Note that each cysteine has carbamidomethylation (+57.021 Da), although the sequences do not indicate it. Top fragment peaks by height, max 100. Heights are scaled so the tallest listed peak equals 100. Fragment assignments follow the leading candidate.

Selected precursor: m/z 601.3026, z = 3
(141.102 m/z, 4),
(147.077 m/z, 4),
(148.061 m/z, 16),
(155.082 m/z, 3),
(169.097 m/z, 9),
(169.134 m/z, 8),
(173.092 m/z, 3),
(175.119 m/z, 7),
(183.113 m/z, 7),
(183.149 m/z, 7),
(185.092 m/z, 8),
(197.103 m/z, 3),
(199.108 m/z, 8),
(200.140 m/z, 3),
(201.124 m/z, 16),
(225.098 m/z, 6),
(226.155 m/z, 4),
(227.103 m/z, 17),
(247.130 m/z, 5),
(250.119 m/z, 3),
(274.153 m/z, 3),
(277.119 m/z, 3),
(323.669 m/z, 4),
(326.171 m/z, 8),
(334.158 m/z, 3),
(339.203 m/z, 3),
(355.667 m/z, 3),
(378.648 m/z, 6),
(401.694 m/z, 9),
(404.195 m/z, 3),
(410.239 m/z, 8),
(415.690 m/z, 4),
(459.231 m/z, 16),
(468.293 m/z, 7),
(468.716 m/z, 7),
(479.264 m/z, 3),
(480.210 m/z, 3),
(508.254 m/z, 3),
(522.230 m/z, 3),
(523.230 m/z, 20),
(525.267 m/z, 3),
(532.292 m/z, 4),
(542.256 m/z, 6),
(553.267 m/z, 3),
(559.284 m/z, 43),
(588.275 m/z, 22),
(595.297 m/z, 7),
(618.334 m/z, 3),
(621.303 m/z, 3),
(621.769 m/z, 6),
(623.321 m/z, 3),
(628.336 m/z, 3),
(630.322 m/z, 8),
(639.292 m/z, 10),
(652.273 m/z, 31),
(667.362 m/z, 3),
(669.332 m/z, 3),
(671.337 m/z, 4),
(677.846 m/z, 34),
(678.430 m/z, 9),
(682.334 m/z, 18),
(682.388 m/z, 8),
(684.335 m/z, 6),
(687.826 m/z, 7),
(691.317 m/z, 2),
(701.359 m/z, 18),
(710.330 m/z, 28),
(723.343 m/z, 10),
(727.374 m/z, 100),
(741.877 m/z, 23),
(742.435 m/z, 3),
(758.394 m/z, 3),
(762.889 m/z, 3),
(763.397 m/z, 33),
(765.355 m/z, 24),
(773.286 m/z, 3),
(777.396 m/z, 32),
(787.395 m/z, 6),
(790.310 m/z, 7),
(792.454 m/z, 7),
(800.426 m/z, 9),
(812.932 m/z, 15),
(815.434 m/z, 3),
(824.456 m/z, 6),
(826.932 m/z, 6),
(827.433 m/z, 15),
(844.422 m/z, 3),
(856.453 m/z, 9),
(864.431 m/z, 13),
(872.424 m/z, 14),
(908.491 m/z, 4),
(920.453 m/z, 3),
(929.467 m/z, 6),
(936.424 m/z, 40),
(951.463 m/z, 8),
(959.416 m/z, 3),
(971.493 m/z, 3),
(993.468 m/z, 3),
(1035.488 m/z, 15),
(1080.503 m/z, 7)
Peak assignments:
175.119: y1
559.284: y5
630.322: y6
727.374: y7
864.431: y8
951.463: y9
1080.503: y10
687.826: y12 2+
723.343: y13 2+
787.395: y14 2+
525.267: y14 3+
542.256: y5-NH3
339.203: b3-H2O
410.239: b4-H2O
920.453: b8-H2O
201.124: a2
595.297: prec-H2O 3+
Likeliest peptide: EVKAFFESHPAPSAER - 99%
Mods: none; Elemental formula: C81H120N22O25; Theoretical neutral mass: 1800.8795 Da; Precursor error: +3.6 ppm; Protein: Puromycin-sensitive aminopeptidase (Npepps, Q11011); Protein's organism: Mus musculus; Precursor neutral mass: 1800.886 Da; Residues the ladder does not order: E1-V2, P12-E15

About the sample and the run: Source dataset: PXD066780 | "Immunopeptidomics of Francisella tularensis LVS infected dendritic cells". The experiment did not involve protease digestion of the sample. Instrument = Q Exactive.